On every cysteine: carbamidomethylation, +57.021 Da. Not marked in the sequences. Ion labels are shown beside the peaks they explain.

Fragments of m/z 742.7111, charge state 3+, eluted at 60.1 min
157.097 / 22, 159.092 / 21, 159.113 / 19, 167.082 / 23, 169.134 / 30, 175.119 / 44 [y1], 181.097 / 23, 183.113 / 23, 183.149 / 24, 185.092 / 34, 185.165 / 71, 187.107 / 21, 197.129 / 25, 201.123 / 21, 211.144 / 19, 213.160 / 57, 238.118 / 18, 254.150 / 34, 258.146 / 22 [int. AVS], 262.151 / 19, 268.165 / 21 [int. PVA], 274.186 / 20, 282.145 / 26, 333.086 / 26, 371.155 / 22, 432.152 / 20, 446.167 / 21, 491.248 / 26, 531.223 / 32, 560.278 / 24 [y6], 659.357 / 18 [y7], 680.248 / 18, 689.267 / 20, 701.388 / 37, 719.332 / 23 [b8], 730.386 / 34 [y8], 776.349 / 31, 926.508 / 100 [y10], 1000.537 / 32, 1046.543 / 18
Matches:
- FSGVAGEAPSNPSVPVAVSSGPGR (90%)
Modifications: none | Theoretical neutral mass: 2225.1077 Da | Precursor error: +1.7 ppm | Protein: FH1/FH2 domain-containing protein 1 (FHOD1, Q9Y613) | Residues whose order the peaks leave open: F1-A8, P9-V14, P15-V16, S19-G23

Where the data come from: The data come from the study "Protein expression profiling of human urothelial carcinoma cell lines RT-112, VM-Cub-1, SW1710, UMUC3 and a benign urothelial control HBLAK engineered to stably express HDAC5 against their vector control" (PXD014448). Species: Homo sapiens. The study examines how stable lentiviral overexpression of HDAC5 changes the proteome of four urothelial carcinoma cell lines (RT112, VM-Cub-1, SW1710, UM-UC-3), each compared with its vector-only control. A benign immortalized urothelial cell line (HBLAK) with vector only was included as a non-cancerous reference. Recorded for this sample: strain: UM-UC-3; material: cultured cells; genotype: empty vector control; health: urothelial carcinoma; medium: DMEM GlutaMAX with 10% fetal calf serum. The protease here was trypsin. How were the spectra acquired? On Q Exactive, using HCD.